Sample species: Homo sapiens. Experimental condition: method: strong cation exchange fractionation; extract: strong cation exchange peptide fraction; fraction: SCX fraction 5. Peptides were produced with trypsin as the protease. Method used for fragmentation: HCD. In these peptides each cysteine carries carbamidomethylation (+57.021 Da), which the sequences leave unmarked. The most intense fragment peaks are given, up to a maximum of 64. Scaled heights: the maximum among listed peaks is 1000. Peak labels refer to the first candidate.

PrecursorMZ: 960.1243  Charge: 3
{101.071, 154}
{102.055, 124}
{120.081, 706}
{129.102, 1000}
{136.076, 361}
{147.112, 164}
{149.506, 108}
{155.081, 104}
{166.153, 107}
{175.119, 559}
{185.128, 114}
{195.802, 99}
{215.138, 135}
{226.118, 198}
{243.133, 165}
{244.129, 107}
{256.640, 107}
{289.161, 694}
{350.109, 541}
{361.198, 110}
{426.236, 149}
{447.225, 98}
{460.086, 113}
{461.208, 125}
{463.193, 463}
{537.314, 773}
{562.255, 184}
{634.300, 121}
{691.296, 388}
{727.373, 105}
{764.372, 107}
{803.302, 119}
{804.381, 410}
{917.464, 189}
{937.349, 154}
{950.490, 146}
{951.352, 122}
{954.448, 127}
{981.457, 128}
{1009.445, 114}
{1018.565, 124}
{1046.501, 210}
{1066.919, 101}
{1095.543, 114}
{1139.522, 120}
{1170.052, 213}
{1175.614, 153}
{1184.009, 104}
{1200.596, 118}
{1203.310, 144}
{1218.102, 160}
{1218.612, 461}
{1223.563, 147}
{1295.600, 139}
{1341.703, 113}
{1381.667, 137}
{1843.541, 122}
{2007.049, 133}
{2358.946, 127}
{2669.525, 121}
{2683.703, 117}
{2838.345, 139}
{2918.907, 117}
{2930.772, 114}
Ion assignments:
175.119: y1
289.161: y2
461.208: y4
562.255: y5
691.296: y6
804.381: y7
917.464: y8
1046.501: y9
1095.543: y20^2
244.129: b2
803.302: b7
226.118: b2-H2O
102.055: immonium E
Candidate: KDAEEDDSLANSSDLLKELLETGDNR at M+1 90%
Modifications: none; Chemical formula: C117H193N33O51; Calculated monoisotopic mass: 2876.3523 Da; Share of listed intensity explained: 26%; Source protein: Proenkephalin-A (PENK, P01210); Protein positions: 142-167; Species: Homo sapiens; Observed mass: 2877.351 Da (M+1 peak); Residues the ladder does not order: K1-D2, A3-D6, S8-K17, G23-D24